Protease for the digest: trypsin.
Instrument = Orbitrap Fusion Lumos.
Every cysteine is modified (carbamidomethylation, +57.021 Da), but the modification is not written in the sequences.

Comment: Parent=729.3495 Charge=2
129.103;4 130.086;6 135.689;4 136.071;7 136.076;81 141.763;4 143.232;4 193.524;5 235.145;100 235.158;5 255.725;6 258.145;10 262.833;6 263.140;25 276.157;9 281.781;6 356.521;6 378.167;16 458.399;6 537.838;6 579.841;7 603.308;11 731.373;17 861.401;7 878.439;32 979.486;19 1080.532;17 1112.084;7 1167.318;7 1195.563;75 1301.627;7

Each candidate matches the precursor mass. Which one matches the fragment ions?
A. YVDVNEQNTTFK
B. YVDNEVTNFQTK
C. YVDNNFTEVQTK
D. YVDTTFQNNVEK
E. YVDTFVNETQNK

Best fit: D
Tally of matched b and y ions: 4 for A, 4 for B, 4 for C, 9 for D and 5 for E.

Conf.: confident
What each peak is: y1-H2O = 129.103, y1-NH3 = 130.086, immonium Y = 136.076, a2 = 235.145, y2-H2O = 258.145, b2 = 263.140, y2 = 276.157, b3 = 378.167, y5 = 603.308, y6 = 731.373, y7 = 878.439, y8 = 979.486, y9 = 1080.532, y10 = 1195.563